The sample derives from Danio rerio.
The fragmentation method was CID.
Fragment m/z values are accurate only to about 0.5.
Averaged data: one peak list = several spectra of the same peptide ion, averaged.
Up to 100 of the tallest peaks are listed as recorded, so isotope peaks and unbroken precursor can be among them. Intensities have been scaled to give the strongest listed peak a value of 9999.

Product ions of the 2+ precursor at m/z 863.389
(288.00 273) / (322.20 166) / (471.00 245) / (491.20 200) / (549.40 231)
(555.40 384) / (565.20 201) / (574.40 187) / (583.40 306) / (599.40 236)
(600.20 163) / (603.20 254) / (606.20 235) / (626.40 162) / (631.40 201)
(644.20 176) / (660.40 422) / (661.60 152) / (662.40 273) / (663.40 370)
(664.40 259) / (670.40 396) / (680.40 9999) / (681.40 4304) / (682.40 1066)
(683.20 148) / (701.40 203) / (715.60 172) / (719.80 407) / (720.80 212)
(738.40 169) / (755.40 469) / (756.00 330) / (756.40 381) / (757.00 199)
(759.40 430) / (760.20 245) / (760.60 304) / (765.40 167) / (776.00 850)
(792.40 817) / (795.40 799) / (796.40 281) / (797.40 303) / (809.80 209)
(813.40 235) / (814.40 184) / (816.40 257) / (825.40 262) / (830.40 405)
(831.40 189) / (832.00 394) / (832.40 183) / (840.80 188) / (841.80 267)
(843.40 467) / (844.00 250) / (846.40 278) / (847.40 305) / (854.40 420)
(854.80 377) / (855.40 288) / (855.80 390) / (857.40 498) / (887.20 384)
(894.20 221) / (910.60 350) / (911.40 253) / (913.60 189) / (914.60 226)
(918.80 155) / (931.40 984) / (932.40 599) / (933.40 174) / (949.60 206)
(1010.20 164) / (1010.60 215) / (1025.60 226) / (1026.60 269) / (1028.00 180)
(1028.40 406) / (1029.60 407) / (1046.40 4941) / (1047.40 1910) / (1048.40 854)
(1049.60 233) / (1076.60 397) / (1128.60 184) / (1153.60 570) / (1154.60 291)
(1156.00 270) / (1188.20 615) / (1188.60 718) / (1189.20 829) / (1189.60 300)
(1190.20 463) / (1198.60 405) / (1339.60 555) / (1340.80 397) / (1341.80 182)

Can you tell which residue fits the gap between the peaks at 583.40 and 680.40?
The match is proline (P): gap 97.00, residue mass 97.05.

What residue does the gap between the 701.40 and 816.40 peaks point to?
Taking the difference yields 115.00, in agreement with aspartate (D), residue mass 115.03.

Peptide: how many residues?
Its length is 15 residues.

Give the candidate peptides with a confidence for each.
SEAVGEKDDDPNFFR
Confidence: 0.99

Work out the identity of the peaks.
322.20 -> y2, 583.40 -> y4, 680.40 -> y5, 795.40 -> y6, 1153.60 -> y9, 1339.60 -> y11, 755.40 -> y13^2, 701.40 -> b7, 816.40 -> b8, 931.40 -> b9, 1046.40 -> b10, 662.40 -> y5-18, 663.40 -> y5-17, 1028.40 -> b10-18, 681.40 -> y5 M+1, 796.40 -> y6 M+1, 932.40 -> b9 M+1, 1047.40 -> b10 M+1, 1154.60 -> y9 M+1

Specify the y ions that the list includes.
y2, y4, y5, y6, y9, y11 and y13.

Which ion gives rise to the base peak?
The peak at m/z 680.40 belongs to y5, i.e. the last 5 residues (PNFFR), charge 1+.